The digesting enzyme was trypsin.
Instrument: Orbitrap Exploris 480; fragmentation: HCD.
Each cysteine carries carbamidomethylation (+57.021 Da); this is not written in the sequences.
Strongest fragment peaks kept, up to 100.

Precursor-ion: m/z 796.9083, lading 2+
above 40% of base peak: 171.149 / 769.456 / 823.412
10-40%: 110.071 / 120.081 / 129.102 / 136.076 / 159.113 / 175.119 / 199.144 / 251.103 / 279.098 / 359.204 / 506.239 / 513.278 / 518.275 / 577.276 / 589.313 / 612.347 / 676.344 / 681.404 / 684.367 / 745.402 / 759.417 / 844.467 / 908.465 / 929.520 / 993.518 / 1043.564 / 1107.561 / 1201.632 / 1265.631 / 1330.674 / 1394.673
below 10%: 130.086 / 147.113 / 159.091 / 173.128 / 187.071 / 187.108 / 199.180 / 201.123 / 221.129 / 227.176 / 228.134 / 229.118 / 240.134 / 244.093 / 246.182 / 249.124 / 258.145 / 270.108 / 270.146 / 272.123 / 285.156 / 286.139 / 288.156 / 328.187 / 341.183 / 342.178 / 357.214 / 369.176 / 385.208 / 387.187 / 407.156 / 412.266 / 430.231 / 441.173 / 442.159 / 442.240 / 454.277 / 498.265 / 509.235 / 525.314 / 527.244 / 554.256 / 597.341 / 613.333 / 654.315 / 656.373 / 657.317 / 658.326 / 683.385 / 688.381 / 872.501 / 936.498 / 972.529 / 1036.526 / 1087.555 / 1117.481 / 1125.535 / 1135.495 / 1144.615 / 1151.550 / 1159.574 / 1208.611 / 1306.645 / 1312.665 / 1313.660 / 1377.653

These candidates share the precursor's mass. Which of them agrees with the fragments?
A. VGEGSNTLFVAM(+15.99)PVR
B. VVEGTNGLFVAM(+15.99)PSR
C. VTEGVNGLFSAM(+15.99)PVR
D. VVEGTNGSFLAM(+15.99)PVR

Option B: VVEGTNGLFVAM(+15.99)PSR. The counts of b and y ions that match are 5 for A, 16 for B, 11 for C and 13 for D.

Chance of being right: 99%
Annotated peaks: y1 +R = 175.12; y3 +PS = 359.20; y4 +M(+15.99) = 506.24; y5 +A = 577.28; y6 +V = 676.34; y7 +F = 823.41; y8 +L = 936.50; y9 +G = 993.52; y10 +N = 1107.56; y11 +T = 1208.61; y12 +G = 1265.63; y13 +E = 1394.67; b2 +VV = 199.14; b3 +E = 328.19; b4 +G = 385.21; b7 +TNG = 657.32; y3-17 = 342.18; y4-64 = 442.24; y5-64 = 513.28; y6-64 = 612.35; y7-64 = 759.42; y8-64 = 872.50; y9-64 = 929.52; y10-64 = 1043.56; y11-64 = 1144.62; y12-64 = 1201.63; y13-64 = 1330.67; y13-17 = 1377.65; b13-18 = 1313.66; a2 = 171.15; a4 = 357.21; internal NGL = 285.16; internal VEG = 286.14; internal VEGT = 387.19; imm F = 120.08